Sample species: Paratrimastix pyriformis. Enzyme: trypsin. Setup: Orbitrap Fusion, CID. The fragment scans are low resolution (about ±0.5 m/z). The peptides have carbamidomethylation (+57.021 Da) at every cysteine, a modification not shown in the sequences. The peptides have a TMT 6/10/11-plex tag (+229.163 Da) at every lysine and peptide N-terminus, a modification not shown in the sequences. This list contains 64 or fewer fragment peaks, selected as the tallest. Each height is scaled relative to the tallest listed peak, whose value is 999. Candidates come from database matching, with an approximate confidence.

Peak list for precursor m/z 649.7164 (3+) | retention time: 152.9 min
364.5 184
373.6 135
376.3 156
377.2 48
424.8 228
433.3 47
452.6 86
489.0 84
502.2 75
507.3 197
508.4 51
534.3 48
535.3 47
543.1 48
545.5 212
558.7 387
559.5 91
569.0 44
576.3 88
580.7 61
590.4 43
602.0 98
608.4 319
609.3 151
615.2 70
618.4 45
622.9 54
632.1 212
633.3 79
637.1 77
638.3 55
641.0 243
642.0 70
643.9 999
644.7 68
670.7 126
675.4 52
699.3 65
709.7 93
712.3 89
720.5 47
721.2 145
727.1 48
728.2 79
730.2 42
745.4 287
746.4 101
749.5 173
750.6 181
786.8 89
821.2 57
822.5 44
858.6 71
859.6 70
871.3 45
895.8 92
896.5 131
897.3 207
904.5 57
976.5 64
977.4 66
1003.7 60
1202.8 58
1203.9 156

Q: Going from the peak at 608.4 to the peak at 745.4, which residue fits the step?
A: For a gap of 137.0, the match is histidine (H), with residue mass 137.1.

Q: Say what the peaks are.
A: 376.3 = y1 +K, 507.3 = y2 +M, 608.4 = y3 +T, 745.4 = y4 +H, 858.6 = y5 +L, 750.6 = y11++, 618.4 = b4, 749.5 = b5 +M, 424.8 = b6++ +V, 976.5 = b7 +Q, 489.0 = b7++, 545.5 = b8++ +L, 1202.8 = b9 +L, 602.0 = b9++, 670.7 = b10++ +H, 721.2 = b11++ +T, 786.8 = b12++ +M, 643.9 = parent-H2O+++, 508.4 = y2 M+1, 609.3 = y3 M+1, 746.4 = y4 M+1

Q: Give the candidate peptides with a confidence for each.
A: FAGLMVQLLHTMK
Match probability: 0.99

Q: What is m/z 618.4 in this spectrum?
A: Peak m/z 618.4 -> b4: the first 4 residues (FAGL), charge 1+.